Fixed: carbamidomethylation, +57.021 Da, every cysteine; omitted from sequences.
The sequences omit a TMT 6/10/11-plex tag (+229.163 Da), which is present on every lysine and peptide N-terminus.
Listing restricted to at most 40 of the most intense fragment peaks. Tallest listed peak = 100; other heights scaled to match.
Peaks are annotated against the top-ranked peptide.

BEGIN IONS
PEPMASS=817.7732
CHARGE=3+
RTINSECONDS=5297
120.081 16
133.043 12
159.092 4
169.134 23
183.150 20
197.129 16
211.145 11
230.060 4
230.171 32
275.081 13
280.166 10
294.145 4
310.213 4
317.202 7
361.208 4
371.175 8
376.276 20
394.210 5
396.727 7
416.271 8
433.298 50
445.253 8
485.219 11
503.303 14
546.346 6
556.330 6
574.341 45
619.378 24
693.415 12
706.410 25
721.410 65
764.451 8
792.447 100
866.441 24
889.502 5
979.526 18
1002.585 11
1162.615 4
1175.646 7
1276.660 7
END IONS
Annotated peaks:
| m/z | ion |
|---|---|
| 376.276 | y1 +K |
| 433.298 | y2 +G |
| 619.378 | y3 +W |
| 706.410 | y4 +S |
| 866.441 | y5 +C |
| 979.526 | y6 +L |
| 1175.646 | y8 +PV |
| 317.202 | b1 +S |
| 416.271 | b2 +V |
| 503.303 | b3 +S |
| 574.341 | b4 +A |
| 721.410 | b5 +F |
| 792.447 | b6 +A |
| 889.502 | b7 +P |
| 1002.585 | b8 +I |
| 1162.615 | b9 +C |
| 1276.660 | b10 +N |
| 556.330 | b4-H2O |
| 546.346 | a4 |
| 693.415 | a5 |
| 764.451 | a6 |
| 169.134 | int(PV-CO) |
| 183.150 | int(PI-CO) |
| 197.129 | int(PV) |
| 211.145 | int(PI) |
| 275.081 | int(CN) |
| 310.213 | int(PVL) |
| 371.175 | int(PIC) |
| 485.219 | int(PICN) |
| 120.081 | immonium F |
| 133.043 | immonium C(cam) |
| 159.092 | immonium W |
| 230.171 | tag ion |
Potential peptides:
* SVSAFAPICNPVLCSWGK [near certain]
Mods: only the fixed ones
Elemental formula: C105[13C]8H177N25[15N]2O29S2
Calculated mass: 2450.2856 Da
Error: +5.0 ppm
Backbone bonds with an ion: 16 of 17
Source protein: S-formylglutathione hydrolase (Esd, Q9R0P3)
Protein positions: 168-185
Organism: Mus musculus
Observed mass: 2450.298 Da
Residues whose order the peaks leave open: P11-V12

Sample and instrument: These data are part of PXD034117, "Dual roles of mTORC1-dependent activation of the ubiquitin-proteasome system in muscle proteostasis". Sampled organism(s): Mus musculus. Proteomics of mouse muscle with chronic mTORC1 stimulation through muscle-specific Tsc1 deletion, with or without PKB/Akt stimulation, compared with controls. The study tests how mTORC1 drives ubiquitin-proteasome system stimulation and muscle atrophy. Sample conditions: material: skeletal muscle. Proteolysis: trypsin. Source instrument: Q Exactive HF.